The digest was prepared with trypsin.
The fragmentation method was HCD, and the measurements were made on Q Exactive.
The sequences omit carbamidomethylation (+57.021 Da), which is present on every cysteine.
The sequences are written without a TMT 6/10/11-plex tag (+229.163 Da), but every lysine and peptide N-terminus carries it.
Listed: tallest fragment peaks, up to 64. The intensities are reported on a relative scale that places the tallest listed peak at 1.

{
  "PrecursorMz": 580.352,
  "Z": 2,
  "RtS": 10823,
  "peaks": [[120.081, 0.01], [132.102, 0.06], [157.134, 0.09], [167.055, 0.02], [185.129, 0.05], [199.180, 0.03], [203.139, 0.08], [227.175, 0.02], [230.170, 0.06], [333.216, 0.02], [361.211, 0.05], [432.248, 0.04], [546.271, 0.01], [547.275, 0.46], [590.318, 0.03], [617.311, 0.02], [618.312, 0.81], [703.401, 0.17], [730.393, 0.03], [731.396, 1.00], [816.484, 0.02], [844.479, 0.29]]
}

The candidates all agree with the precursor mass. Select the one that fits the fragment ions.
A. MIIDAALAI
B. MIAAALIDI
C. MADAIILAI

C.

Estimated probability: 0.99
Labelled peaks: {"y1": 132.102, "y2-H2O": 185.129, "internal II-CO": 199.180, "y2": 203.139, "internal II": 227.175, "whole tag": 230.170, "a1": 333.216, "b1": 361.211, "b2": 432.248, "b3": 547.275, "a4": 590.318, "b4": 618.312, "a5": 703.401, "b5": 731.396, "a6": 816.484, "b6": 844.479}